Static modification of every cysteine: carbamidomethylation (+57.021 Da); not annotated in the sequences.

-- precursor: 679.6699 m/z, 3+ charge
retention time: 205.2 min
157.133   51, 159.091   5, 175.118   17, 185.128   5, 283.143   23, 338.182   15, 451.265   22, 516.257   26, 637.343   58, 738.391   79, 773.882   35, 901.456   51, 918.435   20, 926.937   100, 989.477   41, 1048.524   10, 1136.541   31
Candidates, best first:
* ALGNFRGDSAFYTWLYR [0.99]
Modified residues: none | Formula: C96H133N25O25 | Calculated mass: 2035.9904 Da | Matched intensity: 90% | Cleavages seen: 9 of 16 | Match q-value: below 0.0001 | Source protein: RNA polymerase sigma factor (rpoE, Q88MZ1) | Residues: 61-77 | Precursor neutral mass: 2035.988 Da | Residues whose order the peaks leave open: A1-L2, G3-S9
Fragment assignments:
157.133   51 <a2>, 159.091   5 <imm(W)>, 175.118   17 <y1>, 185.128   5 <b2>, 283.143   23 <?>, 338.182   15 <y2>, 451.265   22 <y3>, 516.257   26 <y7-NH3²⁺>, 637.343   58 <y4>, 738.391   79 <y5>, 773.882   35 <?>, 901.456   51 <y6>, 918.435   20 <b9>, 926.937   100 <y15²⁺>, 989.477   41 <b10>, 1048.524   10 <y7>, 1136.541   31 <b11>

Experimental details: Source organism: Pseudomonas putida KT2440. Experimental condition: strain: PaW85 (KT2440 isogenic); material: whole cells; genotype: wild type; medium: M9 glucose + casamino acids; time: mid-log phase. Digestion: trypsin. Spectra from LTQ Orbitrap XL.